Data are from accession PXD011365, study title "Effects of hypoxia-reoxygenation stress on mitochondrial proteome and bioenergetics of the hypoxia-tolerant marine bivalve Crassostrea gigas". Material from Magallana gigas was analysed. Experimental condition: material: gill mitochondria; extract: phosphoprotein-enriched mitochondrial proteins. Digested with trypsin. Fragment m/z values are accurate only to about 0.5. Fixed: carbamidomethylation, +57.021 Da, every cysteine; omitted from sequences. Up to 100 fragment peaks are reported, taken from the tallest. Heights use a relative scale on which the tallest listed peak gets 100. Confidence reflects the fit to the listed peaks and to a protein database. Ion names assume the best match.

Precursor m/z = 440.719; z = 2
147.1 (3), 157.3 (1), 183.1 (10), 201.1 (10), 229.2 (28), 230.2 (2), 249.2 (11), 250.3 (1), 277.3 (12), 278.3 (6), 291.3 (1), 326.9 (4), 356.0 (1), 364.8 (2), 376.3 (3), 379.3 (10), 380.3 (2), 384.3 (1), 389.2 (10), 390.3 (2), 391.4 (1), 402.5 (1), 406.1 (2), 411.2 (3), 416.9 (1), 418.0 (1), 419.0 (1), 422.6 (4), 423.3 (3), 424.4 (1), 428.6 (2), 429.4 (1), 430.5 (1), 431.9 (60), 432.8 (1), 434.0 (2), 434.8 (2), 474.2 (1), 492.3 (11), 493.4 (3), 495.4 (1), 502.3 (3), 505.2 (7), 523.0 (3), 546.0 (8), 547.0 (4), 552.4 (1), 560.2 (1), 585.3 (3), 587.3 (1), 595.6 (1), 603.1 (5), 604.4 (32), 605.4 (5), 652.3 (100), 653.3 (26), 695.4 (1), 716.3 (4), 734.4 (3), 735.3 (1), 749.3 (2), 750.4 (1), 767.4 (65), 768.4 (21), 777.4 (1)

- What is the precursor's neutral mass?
  The calculation (m/z − 1.00728) × 2 returns 879.423 Da.

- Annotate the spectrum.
  y1+ (147.1), y3+ (379.3), y4+ (492.3), y5+ (652.3), y5++ (326.9), y6+ (767.4), b2+ (229.2), b3+ (389.2), b4+ (502.3), b6+ (734.4), y6-H2O+ (749.3), b5-H2O+ (585.3), b6-H2O+ (716.3), a2+ (201.1), precursor-H2O++ (431.9), y3+ 13C (380.3), b3+ 13C (390.3), y4+ 13C (493.4), y5+ 13C (653.3), b6+ 13C (735.3), y6+ 13C (768.4)

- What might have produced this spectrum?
  IDCLTMK (confidence 99%)

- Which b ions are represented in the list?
  b2, b3, b4 and b6.

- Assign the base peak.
  The m/z 652.3 peak is y5+, meaning the last 5 residues (CLTMK), charge 1+.